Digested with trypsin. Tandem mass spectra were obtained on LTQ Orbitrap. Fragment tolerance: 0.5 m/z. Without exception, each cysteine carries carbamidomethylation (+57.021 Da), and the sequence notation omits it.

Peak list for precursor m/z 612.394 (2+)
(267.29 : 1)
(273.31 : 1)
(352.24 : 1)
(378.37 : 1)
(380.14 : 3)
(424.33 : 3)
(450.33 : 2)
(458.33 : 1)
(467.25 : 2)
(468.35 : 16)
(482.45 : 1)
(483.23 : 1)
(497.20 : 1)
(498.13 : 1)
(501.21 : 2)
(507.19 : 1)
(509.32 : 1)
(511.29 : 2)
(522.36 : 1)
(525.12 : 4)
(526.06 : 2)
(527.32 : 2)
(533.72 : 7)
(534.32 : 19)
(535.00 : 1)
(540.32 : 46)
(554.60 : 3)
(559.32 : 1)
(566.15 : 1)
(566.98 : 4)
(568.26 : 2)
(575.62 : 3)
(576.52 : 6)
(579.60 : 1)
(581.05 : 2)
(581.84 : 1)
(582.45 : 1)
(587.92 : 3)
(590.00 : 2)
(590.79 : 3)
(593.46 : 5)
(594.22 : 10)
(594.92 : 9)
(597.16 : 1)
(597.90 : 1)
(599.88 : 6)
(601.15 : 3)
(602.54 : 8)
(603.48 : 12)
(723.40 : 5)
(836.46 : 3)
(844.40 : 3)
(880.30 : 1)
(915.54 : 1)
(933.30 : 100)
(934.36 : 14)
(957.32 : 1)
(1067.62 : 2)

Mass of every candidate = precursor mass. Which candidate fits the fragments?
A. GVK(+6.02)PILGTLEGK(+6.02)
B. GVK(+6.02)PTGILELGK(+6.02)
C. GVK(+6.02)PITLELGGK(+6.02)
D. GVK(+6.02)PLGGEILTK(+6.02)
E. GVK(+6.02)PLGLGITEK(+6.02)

Result: C, GVK(+6.02)PITLELGGK(+6.02). b and y ion matches: 7 for A, 6 for B, 13 for C, 7 for D and 7 for E.

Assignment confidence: 99%
Assignments: 380.14 is y4 | 723.40 is y7 | 836.46 is y8 | 933.30 is y9 | 534.32 is y10(2+) | 501.21 is b5 | 844.40 is b8 | 603.48 is precursor-H2O(2+) | 934.36 is y9 isotope